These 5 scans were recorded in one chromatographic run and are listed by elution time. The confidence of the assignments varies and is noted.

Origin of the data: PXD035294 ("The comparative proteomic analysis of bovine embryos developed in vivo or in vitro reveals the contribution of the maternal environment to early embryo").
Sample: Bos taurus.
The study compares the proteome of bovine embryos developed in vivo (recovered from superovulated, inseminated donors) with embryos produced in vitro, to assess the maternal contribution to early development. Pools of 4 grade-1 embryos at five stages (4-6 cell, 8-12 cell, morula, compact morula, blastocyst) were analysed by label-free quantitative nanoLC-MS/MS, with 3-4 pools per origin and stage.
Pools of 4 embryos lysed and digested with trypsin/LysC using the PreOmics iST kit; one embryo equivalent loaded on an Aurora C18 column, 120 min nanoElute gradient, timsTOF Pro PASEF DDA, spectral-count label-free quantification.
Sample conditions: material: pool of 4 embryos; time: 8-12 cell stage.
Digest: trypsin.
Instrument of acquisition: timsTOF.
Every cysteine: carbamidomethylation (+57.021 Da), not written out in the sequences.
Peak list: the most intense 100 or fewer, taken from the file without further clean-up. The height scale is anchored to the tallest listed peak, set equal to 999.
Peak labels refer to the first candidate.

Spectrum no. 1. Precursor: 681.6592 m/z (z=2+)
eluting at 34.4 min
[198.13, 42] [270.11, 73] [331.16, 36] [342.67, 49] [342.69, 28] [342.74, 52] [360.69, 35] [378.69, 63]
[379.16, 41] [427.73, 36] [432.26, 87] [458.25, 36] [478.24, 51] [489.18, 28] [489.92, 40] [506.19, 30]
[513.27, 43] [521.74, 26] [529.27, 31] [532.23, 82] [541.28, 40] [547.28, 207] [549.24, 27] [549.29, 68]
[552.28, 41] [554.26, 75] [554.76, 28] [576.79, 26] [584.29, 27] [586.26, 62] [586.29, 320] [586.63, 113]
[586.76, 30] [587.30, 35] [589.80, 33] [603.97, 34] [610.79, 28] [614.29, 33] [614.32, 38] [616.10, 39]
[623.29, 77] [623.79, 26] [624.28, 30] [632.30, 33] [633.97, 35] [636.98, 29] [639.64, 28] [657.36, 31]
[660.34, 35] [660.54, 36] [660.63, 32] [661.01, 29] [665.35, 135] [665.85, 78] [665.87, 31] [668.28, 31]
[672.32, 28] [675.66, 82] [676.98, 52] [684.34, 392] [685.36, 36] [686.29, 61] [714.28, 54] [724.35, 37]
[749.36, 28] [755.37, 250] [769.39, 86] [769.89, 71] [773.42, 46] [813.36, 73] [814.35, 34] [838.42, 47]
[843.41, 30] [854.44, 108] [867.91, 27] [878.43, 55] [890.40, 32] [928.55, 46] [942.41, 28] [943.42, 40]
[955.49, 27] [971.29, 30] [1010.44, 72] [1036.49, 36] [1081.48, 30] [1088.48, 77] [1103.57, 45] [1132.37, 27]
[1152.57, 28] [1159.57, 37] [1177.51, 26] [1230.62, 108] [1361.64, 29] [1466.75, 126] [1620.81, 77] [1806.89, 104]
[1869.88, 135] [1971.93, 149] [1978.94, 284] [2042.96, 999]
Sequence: no peptide assigned

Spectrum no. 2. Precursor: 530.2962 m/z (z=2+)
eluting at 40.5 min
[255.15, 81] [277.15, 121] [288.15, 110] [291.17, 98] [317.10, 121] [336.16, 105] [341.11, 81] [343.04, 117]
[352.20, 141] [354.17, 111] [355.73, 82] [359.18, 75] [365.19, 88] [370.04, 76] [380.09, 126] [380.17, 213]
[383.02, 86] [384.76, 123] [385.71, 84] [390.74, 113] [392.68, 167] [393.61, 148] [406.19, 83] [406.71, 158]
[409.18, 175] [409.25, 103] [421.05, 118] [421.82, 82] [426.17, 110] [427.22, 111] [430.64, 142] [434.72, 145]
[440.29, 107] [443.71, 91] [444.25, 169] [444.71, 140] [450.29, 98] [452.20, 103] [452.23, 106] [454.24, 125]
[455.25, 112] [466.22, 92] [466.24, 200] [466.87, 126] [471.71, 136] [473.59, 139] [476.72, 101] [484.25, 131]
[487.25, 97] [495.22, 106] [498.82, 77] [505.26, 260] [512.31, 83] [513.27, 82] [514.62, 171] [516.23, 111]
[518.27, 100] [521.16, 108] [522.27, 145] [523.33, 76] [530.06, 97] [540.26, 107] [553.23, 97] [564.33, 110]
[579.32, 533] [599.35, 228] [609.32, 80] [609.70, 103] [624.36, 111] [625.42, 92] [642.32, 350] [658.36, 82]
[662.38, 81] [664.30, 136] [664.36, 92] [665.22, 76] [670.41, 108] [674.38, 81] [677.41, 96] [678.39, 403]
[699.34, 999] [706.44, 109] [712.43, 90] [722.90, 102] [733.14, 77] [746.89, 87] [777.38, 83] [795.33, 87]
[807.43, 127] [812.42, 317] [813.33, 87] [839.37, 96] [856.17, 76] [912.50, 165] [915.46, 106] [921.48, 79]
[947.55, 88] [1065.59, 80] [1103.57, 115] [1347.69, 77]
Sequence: unassigned

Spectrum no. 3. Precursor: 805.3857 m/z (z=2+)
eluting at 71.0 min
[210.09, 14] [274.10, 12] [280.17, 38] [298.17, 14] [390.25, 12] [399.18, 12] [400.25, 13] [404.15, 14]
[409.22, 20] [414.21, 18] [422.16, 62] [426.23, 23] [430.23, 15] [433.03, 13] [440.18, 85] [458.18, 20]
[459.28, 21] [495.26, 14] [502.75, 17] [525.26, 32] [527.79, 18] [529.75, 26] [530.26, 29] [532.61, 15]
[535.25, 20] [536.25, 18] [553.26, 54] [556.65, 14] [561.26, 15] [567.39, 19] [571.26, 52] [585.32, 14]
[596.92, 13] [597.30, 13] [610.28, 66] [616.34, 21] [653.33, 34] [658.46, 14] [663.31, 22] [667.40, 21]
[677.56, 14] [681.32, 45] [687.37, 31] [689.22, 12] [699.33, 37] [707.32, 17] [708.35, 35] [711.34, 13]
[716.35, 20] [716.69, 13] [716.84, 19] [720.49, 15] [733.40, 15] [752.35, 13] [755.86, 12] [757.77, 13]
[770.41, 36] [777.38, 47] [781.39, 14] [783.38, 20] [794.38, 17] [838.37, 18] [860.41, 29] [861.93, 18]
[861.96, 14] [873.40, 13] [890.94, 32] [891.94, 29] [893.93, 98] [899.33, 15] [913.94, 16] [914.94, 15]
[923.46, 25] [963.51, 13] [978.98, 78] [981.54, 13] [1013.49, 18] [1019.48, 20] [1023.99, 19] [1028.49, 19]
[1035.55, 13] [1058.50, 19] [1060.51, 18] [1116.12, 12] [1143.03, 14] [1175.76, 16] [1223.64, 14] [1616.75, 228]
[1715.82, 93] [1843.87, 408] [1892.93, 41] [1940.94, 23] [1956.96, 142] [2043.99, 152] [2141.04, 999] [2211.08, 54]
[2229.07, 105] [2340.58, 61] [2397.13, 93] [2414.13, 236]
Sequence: no confident match

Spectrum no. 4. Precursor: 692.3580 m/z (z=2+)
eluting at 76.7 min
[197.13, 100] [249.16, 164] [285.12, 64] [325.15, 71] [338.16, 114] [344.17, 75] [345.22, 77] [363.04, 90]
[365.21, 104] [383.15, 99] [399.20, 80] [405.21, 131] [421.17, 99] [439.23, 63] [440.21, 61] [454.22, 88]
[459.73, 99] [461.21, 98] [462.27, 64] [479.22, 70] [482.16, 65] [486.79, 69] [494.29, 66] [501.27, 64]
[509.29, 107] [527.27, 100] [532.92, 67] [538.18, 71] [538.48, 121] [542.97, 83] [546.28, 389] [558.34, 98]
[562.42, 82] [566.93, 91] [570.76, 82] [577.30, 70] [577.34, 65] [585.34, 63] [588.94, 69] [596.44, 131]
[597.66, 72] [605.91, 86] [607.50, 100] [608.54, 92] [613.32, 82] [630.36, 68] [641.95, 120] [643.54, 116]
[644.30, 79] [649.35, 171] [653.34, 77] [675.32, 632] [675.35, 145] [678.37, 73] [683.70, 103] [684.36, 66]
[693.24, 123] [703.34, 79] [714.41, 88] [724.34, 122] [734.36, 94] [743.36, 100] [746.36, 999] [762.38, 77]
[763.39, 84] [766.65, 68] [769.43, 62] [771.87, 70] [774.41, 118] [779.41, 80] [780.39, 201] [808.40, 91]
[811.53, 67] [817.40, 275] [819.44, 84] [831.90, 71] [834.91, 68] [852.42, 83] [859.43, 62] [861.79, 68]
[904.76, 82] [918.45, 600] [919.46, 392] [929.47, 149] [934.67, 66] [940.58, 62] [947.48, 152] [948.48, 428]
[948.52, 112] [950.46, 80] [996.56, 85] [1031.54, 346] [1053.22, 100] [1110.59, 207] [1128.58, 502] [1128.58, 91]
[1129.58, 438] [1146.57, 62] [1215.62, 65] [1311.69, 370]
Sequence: unassigned

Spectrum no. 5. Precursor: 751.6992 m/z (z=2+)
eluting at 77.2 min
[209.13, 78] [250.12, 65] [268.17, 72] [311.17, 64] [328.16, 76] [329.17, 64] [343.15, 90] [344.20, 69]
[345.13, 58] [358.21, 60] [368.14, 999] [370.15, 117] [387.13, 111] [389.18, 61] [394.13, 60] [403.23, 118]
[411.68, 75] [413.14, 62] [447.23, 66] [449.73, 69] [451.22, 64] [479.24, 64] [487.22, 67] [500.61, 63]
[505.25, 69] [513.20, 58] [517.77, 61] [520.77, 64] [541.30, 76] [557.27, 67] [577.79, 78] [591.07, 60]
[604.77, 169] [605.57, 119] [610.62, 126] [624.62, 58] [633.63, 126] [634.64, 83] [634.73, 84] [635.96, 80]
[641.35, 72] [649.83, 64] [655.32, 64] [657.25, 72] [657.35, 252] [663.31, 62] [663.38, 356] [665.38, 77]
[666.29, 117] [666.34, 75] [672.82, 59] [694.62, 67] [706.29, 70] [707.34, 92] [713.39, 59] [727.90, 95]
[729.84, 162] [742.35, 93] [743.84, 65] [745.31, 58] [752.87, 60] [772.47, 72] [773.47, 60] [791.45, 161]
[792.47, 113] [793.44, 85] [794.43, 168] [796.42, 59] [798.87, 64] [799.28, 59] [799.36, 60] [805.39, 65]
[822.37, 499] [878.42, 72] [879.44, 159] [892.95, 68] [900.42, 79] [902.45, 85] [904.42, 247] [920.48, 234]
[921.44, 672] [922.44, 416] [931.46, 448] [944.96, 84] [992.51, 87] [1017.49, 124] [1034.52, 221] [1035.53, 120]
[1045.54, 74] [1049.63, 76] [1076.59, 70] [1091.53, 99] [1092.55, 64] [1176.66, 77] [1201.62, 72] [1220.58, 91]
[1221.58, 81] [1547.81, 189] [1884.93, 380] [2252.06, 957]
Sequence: no peptide assigned